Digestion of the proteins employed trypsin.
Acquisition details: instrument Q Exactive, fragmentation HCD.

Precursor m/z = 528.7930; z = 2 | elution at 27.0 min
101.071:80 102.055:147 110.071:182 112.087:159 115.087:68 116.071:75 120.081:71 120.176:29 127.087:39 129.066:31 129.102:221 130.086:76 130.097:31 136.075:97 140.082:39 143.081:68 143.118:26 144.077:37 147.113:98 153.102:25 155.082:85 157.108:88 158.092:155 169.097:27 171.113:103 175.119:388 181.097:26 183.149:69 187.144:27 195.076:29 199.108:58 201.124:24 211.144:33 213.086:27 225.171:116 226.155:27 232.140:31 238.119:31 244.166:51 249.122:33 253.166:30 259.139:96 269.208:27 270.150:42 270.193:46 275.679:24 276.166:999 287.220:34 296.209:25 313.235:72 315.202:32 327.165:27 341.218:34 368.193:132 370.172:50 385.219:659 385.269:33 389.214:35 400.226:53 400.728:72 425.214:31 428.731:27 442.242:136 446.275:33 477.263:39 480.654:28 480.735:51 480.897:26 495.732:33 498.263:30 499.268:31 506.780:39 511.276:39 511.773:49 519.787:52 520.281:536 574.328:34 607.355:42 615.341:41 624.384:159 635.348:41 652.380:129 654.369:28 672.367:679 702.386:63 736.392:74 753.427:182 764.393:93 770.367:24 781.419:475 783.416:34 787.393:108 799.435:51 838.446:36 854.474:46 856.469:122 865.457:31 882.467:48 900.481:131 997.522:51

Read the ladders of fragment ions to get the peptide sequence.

For the precursor at m/z 528.7930 in charge state 2+, the neutral mass is 1055.571 Da.

y ions in order from the C-terminus, measured from water plus a proton (19.018):
y1 175.119: +156.101 = R
y2 276.166: +101.047 = T
y ion 615.341: +339.175 = a gap of unknown composition
y ion 672.367: +57.026 = G
y ion 787.393: +115.026 = D
y ion 900.481: +113.088 = L/I
Delta mass, final y ion to intact peptide (MH+): 156.10 = R

b series from the N-terminal end, starting value H+ (1.007):
b2 270.193: +269.186 = maybe L/I + R; order not shown
b3 385.219: +115.026 = D
b4 442.242: +57.023 = G
b6 652.380: +210.138 = maybe L/I + P; order not shown
b7 781.419: +129.039 = E
b8 882.467: +101.048 = T
Mass difference, last b ion to MH+ minus H2O: 156.10 = R

Putting the steps together: RLDG[210.138 Da]ETR. This is not a full sequence. Each L may be isoleucine.

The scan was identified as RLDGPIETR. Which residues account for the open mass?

The gap of 210.138 is PI, calculated 210.137.
The peptide's calculated mass is 1055.572 Da.

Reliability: very high, 99%
Fragment annotation: 102.055 imm(E); 112.087 imm(R-NH3); 127.087 internal GP-CO; 155.082 internal GP; 157.108 y1-H2O; 158.092 y1-NH3; 175.119 y1; 183.149 internal PI-CO; 211.144 internal PI; 253.166 b2-NH3; 259.139 y2-NH3; 270.150 b5²⁺; 270.193 b2; 276.166 y2; 368.193 b3-NH3; 385.219 b3; 425.214 b4-NH3; 442.242 b4; 519.787 precursor-H2O²⁺; 520.281 precursor-NH3²⁺; 615.341 y5; 624.384 a6; 635.348 b6-NH3; 652.380 b6; 672.367 y6; 753.427 a7; 764.393 b7-NH3; 770.367 y7-NH3; 781.419 b7; 787.393 y7; 854.474 a8; 882.467 b8; 900.481 y8